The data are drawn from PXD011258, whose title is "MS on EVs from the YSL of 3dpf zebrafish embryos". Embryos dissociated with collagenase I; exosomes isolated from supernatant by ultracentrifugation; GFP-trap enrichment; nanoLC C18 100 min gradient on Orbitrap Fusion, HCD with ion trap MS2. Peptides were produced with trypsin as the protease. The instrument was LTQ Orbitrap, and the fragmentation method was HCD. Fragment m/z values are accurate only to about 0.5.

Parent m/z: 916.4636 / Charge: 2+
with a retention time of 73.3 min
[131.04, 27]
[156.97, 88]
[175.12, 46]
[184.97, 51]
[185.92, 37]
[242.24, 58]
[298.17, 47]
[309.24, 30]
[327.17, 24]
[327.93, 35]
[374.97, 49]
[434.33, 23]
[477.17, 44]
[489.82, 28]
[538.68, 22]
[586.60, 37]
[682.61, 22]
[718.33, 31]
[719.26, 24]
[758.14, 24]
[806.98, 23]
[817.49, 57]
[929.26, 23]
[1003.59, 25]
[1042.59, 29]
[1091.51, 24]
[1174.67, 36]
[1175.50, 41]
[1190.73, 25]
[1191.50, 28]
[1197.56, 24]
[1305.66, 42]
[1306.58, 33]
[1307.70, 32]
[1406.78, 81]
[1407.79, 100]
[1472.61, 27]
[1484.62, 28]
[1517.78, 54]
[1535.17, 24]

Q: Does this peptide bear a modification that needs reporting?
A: The answer is no.

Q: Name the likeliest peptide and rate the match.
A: ALLQTDQMNVELTAER
Certainty: 0.99
Alternatives: none

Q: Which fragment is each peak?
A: a2 or y1-H2O at 156.97 | y1 at 175.12 | b2 at 184.97 | b3 at 298.17 | y3 at 374.97 | y6 at 718.33 | y7 at 817.49 | y10 at 1190.73 | y11 at 1305.66 | y11 isotope at 1306.58 | y12 at 1406.78